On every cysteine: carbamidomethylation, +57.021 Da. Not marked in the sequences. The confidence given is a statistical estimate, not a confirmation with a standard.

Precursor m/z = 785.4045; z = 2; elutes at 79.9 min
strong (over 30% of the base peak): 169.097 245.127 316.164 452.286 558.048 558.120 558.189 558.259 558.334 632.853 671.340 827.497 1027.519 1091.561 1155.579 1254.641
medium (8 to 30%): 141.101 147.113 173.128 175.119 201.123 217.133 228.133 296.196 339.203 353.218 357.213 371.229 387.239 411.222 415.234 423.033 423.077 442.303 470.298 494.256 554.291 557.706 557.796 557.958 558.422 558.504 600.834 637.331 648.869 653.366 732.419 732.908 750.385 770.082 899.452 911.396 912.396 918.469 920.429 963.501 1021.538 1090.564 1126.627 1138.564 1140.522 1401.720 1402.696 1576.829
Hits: {"APFVQENLLM[+15.9949]YTK": 0.99}
Molecular formula: C72H112N16O21S
Calculated monoisotopic mass: 1568.7909 Da
Backbone bonds with an ion: 8 of 12
Protein: Sphingomyelin phosphodiesterase 4 (SMPD4, Q9NXE4)
Location: 470-482
Organism: Homo sapiens
Observed mass: 1568.794 Da
Residues whose order the peaks leave open: A1-P2, E6-L8, Y11-T12
Assigned peaks: y1 +K = 147.113, y3 +YT = 411.222, y4 +M[+15.9949] = 558.259, y5 +L = 671.340, y8 +ENL = 1027.519, y9 +Q = 1155.579, y10 +V = 1254.641, y11 +F = 1401.720, b2 +AP = 169.097, b3 +F = 316.164, b4 +V = 415.234, b8 = 899.452, y9-NH3 = 1138.564, a2 = 141.101, a4 = 387.239

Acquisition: The origin of the sample is Homo sapiens. Experimental condition: strain: NB4; material: cells; medium: RPMI-1640; method: label-free nanoLC-MS/MS, Q Exactive, Top10 HCD. Fragment ions were generated by HCD.